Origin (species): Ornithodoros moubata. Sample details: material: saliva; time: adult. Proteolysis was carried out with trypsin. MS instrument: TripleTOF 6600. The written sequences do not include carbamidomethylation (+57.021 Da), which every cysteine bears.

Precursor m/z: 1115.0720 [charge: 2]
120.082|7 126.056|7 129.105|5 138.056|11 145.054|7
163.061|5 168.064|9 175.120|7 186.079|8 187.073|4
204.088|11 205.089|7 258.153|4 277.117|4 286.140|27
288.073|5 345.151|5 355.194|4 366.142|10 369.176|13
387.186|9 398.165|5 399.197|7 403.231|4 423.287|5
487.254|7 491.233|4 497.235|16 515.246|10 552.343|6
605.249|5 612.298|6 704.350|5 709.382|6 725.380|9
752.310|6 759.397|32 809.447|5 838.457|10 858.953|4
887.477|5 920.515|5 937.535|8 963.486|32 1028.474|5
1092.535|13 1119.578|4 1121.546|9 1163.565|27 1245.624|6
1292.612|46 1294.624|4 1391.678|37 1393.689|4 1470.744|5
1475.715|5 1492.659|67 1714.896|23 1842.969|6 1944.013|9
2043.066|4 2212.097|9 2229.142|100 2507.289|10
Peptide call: DAVTQPLLVEAEGFPKEETR
How sure: high, 99%
PTMs: none; Formula: C98H157N25O34; Precursor mass error: -1.4 ppm; Cleavages seen: 13 of 19; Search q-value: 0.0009; From protein: TEP1-F (Q8IT76); Position in protein: 951-970; Species: Ornithodoros moubata; Neutral mass: 2228.129 Da
Peak assignments:
mz,ion
2229.142,precursor+
1292.612,y11+
1391.678,y12+
759.397,y6+
963.486,y8+
1163.565,y10+
286.140,b3+
1714.896,y15+
497.235,b5-H2O+
1092.535,y9+
369.176,b4-H2O+
515.246,b5+
838.457,b8+
725.380,b7+
387.186,b4+
1944.013,y17+
937.535,b9+
175.120,y1+
487.254,a5+
120.082,imm. F
612.298,b6+
1842.969,y16+
1470.744,b14+
920.515,b9-NH3+
187.073,b2+
258.153,y2-H2O+
2043.066,y18+